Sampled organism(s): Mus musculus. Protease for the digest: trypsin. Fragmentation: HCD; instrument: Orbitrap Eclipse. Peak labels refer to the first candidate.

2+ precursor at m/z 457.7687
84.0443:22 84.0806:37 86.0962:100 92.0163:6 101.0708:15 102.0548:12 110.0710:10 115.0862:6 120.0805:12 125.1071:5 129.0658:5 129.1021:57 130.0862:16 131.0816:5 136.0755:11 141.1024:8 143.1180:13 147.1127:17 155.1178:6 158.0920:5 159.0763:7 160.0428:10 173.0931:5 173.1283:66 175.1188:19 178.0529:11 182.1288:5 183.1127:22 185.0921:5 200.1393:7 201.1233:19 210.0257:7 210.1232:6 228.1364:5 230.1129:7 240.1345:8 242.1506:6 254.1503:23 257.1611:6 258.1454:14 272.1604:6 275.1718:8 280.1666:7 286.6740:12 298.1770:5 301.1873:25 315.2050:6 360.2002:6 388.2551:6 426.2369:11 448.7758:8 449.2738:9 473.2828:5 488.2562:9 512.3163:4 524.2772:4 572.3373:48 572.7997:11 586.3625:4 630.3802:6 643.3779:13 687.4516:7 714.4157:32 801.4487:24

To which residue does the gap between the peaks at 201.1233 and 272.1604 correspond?
The gap comes to 71.0371. The residue that fits is alanine (A), residue mass 71.0371.

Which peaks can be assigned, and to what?
imm(Q-17): 84.0443
imm(K-17): 84.0806
imm(L/I): 86.0962
imm(Q): 101.0708
y1-18: 129.1021
y1-17: 130.0862
internal SA-28: 131.0816
y1: 147.1127
internal SA: 159.0763
a2: 173.1283
b2-18: 183.1127
internal PS: 185.0921
b2: 201.1233
internal SAA: 230.1129
internal AAP: 240.1345
internal LQ: 242.1506
b3-18: 254.1503
y2-18: 257.1611
y2-17: 258.1454
b3: 272.1604
y2: 275.1718
internal PSL-18: 280.1666
y5^2: 286.6740
internal PSL: 298.1770
y3: 388.2551
internal PSLQ: 426.2369
y5: 572.3373
y6: 643.3779
y7: 714.4157
y8: 801.4487

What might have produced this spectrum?
1. LSAAPSLQK: 99%